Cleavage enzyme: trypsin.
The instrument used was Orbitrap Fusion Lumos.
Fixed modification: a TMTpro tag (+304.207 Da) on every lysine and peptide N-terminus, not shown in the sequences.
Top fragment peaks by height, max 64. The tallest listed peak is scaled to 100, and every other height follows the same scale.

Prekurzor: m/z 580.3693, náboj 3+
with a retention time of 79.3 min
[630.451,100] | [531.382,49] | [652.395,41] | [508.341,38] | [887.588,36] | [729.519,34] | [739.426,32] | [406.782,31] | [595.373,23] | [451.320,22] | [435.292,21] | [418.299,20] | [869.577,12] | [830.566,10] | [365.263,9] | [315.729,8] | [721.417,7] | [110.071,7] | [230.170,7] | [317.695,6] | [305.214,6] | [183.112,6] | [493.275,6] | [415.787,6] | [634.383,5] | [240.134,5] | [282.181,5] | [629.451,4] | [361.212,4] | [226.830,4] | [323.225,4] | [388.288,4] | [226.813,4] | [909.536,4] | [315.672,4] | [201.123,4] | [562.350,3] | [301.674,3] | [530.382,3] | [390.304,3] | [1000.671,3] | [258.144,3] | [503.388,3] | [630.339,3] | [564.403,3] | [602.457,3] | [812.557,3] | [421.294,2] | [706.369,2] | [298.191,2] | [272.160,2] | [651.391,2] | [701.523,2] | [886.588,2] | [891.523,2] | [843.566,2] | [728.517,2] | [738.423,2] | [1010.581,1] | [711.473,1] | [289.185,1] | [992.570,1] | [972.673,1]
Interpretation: LIVVTGLSGSGK [firm, 99%]
Formula: C66[13C]14H141N15[15N]4O22; Theoretical neutral mass: 1738.0850 Da; Cleavages seen: 11 of 11; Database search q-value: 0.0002; Neutral mass: 1738.086 Da
Assignments:
y1+	451.320
y2+	508.341
y3+	595.373
y3++	298.191
y4+	652.395
y5+	739.426
y7+	909.536
y8+	1010.581
b1+	418.299
b2+	531.382
b3+	630.451
b4+	729.519
b5+	830.566
b6+	887.588
b7+	1000.671
y3-H2O++	289.185
y4-H2O+	634.383
y4-H2O++	317.695
y5-H2O+	721.417
y5-H2O++	361.212
y7-H2O+	891.523
y8-H2O+	992.570
b5-H2O+	812.557
b6-H2O+	869.577
a1+	390.304
a2+	503.388
a3+	602.457
a4+	701.523
a7+	972.673
int(VT-H2O)	183.112
int(VT)	201.123
int(VTG-H2O)	240.134
int(VTG)	258.144
int(TGL)	272.160
whole tag	305.214